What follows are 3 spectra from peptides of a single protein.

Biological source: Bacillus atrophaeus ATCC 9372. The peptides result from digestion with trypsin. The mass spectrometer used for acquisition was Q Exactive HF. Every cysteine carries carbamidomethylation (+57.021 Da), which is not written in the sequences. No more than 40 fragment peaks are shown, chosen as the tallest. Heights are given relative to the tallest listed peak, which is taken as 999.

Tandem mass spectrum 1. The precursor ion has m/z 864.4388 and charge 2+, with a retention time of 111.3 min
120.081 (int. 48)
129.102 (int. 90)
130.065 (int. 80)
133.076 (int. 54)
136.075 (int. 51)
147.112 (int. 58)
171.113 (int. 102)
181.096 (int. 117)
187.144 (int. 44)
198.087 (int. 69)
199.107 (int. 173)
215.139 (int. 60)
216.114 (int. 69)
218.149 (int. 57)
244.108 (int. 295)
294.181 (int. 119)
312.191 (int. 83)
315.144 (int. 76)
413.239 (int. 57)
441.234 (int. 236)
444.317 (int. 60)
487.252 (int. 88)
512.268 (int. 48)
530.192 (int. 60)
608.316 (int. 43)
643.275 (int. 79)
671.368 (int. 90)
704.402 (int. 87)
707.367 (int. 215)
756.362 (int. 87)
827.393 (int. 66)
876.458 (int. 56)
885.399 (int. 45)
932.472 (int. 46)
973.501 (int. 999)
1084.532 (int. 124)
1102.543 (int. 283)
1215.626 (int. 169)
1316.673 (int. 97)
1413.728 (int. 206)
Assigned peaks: 147.112 is y1 +K, 218.149 is y2 +A, 444.317 is y4 +LL, 704.402 is y6 +ME, 973.501 is y9 +PGD, 487.252 is y9^2, 1102.543 is y10 +E, 1215.626 is y11 +I, 608.316 is y11^2, 1316.673 is y12 +T, 1413.728 is y13 +P, 707.367 is y13^2, 244.108 is b2 +GW, 315.144 is b3 +A, 129.102 is y1-H2O, 1084.532 is y10-H2O, 216.114 is a2, 171.113 is PT-CO internal, 181.096 is PT-H2O internal, 187.144 is TI-CO internal, 199.107 is PT internal, 215.139 is TI internal, 294.181 is PTI-H2O internal, 312.191 is PTI internal, 441.234 is PTIE internal, 530.192 is PGDME internal, 643.275 is PGDMEL internal
Assignment: GWAPTIEPGDMELLAK
Probability: 0.99

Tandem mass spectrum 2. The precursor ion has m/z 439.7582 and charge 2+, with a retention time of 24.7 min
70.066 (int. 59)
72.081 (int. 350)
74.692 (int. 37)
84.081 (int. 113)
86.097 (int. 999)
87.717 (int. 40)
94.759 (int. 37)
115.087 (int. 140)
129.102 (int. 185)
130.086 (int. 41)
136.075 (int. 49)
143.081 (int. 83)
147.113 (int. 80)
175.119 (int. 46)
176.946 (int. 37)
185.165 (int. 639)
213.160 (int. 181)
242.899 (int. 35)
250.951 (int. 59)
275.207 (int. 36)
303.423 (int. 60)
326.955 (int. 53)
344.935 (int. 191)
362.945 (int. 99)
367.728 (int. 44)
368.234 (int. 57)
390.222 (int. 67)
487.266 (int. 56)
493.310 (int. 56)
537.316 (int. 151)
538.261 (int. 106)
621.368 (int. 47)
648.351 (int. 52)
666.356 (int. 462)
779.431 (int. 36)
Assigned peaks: 147.113 is y1 +K, 537.316 is y4 +SFR, 666.356 is y5 +E, 779.431 is y6 +I, 390.222 is y6^2, 213.160 is b2 +VI, 129.102 is y1-H2O, 130.086 is y1-NH3, 648.351 is y5-H2O, 185.165 is a2, 72.081 is immonium V, 84.081 is immonium K-NH3, 86.097 is immonium L/I
Assignment: VIESFRK
Probability: 0.99

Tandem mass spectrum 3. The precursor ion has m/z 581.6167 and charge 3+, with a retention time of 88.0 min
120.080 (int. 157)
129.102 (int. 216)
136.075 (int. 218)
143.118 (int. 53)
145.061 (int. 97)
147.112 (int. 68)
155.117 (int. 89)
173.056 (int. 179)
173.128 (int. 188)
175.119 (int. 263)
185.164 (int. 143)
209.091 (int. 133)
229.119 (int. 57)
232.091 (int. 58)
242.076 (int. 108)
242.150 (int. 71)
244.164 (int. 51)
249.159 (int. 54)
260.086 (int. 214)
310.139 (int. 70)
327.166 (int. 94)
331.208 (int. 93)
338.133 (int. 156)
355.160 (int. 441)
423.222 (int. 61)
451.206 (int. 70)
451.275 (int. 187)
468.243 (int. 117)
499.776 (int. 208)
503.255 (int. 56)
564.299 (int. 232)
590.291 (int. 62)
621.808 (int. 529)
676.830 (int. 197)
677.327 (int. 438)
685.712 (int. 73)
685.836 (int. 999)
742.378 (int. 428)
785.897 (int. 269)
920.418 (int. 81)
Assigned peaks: 175.119 is y1 +R, 499.776 is y7^2, 564.299 is y8^2 +E, 621.808 is y9^2 +D, 685.836 is y10^2 +Q, 742.378 is y11^2 +I, 785.897 is y12^2 +S, 173.056 is b2 +DG, 260.086 is b3 +S, 676.830 is y10-H2O^2, 677.327 is y10-NH3^2, 242.076 is b3-H2O, 355.160 is b4-H2O, 145.061 is a2, 232.091 is a3, 229.119 is ID internal, 242.150 is IQ internal, 136.075 is immonium Y
Assignment: DGSIQDEYRIDYLR
Probability: 0.99

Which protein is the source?
Aryl-phospho-beta-d-glucosidase (BATR1942_20385, A0ABM5M498).

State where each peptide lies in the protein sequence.
VIESFRK (208-214), GWAPTIEPGDMELLAK (275-290), DGSIQDEYRIDYLR (390-403).

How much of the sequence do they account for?
8% of the protein: 37 of 478 residues.